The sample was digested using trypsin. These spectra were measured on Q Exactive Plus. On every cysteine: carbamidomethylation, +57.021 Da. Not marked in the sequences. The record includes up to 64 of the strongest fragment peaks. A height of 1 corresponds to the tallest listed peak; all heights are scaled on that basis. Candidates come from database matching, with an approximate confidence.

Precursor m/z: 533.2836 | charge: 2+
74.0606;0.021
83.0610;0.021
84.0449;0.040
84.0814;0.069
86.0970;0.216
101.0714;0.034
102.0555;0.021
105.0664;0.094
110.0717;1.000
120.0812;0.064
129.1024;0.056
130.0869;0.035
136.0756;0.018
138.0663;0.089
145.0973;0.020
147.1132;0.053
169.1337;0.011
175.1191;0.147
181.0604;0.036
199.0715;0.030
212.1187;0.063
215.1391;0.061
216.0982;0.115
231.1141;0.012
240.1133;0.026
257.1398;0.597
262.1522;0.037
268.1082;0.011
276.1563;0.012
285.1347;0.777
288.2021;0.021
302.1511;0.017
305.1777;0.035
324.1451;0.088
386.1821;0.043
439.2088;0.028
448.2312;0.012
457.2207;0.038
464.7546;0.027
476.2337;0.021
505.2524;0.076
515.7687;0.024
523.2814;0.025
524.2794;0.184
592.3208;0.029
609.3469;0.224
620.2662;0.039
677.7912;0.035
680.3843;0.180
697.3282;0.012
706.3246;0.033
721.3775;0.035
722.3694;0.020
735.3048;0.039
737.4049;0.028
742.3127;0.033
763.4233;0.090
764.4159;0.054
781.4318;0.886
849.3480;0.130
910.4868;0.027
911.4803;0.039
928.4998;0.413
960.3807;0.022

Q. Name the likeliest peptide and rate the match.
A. HFTAPSHIR
Chance of being right: 0.99

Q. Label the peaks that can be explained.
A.
- 175.1191: y1
- 288.2021: y2
- 609.3469: y5
- 305.1777: y5^2
- 680.3843: y6
- 781.4318: y7
- 928.4998: y8
- 464.7546: y8^2
- 285.1347: b2
- 386.1821: b3
- 457.2207: b4
- 592.3208: y5-NH3
- 763.4233: y7-H2O
- 910.4868: y8-H2O
- 911.4803: y8-NH3
- 439.2088: b4-H2O
- 257.1398: a2
- 524.2794: precursor-H2O^2
- 74.0606: T immonium
- 86.0970: L/I immonium
- 110.0717: H immonium
- 120.0812: F immonium

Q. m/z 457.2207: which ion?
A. The peak at m/z 457.2207 is b4: the first 4 residues (HFTA), charge 1+.

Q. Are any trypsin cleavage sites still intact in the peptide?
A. Count: 0.

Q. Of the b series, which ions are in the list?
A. b2, b3 and b4.

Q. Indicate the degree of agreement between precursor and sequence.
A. The error is +1.0 ppm, given a calculated m/z of 533.2831.